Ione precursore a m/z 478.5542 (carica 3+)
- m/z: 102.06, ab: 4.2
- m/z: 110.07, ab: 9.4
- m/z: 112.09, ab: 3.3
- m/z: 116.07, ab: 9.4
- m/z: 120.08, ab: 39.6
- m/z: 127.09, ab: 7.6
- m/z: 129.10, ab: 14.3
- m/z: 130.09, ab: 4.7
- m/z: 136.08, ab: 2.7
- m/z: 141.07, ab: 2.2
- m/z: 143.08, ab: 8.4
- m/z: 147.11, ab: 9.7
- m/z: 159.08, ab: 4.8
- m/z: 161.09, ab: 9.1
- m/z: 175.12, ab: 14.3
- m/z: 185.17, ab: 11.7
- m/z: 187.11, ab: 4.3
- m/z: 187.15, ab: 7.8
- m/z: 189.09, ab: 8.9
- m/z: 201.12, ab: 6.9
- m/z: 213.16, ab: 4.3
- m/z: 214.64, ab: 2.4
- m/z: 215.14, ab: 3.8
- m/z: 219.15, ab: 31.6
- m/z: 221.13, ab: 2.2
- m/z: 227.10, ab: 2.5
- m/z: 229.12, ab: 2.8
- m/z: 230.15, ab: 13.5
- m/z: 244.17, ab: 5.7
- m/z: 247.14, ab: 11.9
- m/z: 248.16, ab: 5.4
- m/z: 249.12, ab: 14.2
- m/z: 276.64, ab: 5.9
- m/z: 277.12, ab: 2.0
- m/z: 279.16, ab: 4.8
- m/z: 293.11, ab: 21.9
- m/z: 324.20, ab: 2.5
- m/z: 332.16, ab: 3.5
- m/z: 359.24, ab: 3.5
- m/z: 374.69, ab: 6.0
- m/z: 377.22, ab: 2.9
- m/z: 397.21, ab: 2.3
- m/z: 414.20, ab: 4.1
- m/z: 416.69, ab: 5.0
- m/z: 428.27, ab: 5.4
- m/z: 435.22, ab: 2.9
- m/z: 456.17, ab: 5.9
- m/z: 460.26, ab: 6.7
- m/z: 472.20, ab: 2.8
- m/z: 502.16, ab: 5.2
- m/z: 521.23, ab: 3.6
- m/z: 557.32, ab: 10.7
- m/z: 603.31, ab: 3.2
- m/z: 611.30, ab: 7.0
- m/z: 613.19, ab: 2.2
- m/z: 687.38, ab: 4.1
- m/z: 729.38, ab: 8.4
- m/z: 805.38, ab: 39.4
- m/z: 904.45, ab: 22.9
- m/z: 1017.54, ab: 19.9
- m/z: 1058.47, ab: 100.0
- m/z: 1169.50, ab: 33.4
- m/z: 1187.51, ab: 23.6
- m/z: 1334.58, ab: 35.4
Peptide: VFEPEC[Carbamidomethyl]DEPRR
Reliability: 99%
Close rivals: -
Elemental formula: C60H92N18O21S
Calculated mass: 1432.6405 Da
Intensity explained: 52%
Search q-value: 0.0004
Source protein: Glycerol kinase 2 (glpK2, Q51390)
Position in protein: 473-483
Order taken from the database: P4-E5, C6-D7, P9-R10
Labelled peaks: 175.12 y1 | 428.27 y3 | 214.64 y3^2+ | 557.32 y4 | 279.16 y4^2+ | 416.69 y6^2+ | 1058.47 y8 | 1187.51 y9 | 1334.58 y10 | 247.14 b2 | 472.20 y7-18^2+ | 521.23 y8-17^2+ | 1169.50 y9-18 | 219.15 a2 | 227.10 internal-EP | 249.12 internal-FE-28 | 277.12 internal-FE | 502.16 internal-PEC[Carbamidomethyl]D | 102.06 immonium E | 112.09 immonium R-17 | 120.08 immonium F

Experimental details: Sample origin: Pseudomonas aeruginosa BWHPSA046. Experimental condition: strain: PAO1; material: total cell lysate; extract: streptavidin enrichment of desthiobiotin-clicked proteins. enzyme=trypsin. MS/MS acquired on Q Exactive Plus. Peaks come from MaxQuant's processed lists, in which most multiply charged fragments are given as 1+.